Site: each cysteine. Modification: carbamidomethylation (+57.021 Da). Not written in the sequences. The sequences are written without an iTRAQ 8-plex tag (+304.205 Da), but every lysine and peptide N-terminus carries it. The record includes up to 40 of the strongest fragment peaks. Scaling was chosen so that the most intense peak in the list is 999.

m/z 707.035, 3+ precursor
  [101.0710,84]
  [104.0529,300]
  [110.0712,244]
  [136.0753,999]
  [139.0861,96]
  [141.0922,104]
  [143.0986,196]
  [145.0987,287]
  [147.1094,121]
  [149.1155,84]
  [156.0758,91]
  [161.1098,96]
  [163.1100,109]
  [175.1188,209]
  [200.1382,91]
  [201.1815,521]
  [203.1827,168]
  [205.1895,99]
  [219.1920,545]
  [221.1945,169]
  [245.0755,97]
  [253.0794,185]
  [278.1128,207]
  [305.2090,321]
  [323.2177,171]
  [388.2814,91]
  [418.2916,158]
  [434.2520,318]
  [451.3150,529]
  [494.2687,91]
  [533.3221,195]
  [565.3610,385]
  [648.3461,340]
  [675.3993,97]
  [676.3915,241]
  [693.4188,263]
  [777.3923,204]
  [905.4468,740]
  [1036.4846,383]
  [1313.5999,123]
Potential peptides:
- EVDEQMYNIQNK (0.99)
Modifications: only the fixed ones
Elemental formula: C77[13C]14H147N23[15N]2O30S
Intensity explained: 59%
Cleavages seen: 10 of 11
Observed mass: 2118.083 Da
Explained peaks: 101.0710 immonium Q | 104.0529 immonium M | 136.0753 immonium Y | 245.0755 internal DE | 278.1128 internal YN | 305.2090 tag ion | 434.2520 b1 | 451.3150 y1 | 533.3221 b2 | 565.3610 y2 | 648.3461 b3 | 676.3915 y3-NH3 | 693.4188 y3 | 777.3923 b4 | 905.4468 b5 | 1036.4846 b6 | 1313.5999 b8

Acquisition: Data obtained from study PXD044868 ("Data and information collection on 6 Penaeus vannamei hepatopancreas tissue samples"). Sample organism: Penaeus vannamei. Protease: trypsin. Recorded on Q Exactive HF.